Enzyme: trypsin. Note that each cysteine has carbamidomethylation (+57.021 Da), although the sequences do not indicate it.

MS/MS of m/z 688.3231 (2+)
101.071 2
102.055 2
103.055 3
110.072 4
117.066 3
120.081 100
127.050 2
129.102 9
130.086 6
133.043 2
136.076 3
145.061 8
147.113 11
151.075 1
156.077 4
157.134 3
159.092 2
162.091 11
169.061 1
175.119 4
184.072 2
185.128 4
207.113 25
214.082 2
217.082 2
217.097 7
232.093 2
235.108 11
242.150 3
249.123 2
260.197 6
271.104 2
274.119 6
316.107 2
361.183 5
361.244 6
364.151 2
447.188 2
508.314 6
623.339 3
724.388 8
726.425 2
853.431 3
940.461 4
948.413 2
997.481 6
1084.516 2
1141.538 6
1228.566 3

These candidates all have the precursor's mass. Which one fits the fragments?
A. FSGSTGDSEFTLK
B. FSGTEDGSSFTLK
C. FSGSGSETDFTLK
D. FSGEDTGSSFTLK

C, that is, FSGSGSETDFTLK. Match counts for b and y ions: 10 for A, 8 for B, 13 for C and 8 for D.

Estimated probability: 99%
Peak labels:
102.055  imm(E)
117.066  SG-CO internal
120.081  imm(F)
127.050  SG-H2O internal
129.102  y1-H2O
130.086  y1-NH3
145.061  SG internal
147.113  y1
207.113  a2
214.082  SGS-H2O internal
217.082  SE internal
217.097  b2-H2O
232.093  SGS internal
235.108  b2
249.123  FT internal
260.197  y2
274.119  b3-H2O
361.244  y3
364.151  TDF internal
508.314  y4
623.339  y5
724.388  y6
853.431  y7
940.461  y8
997.481  y9
1084.516  y10
1141.538  y11
1228.566  y12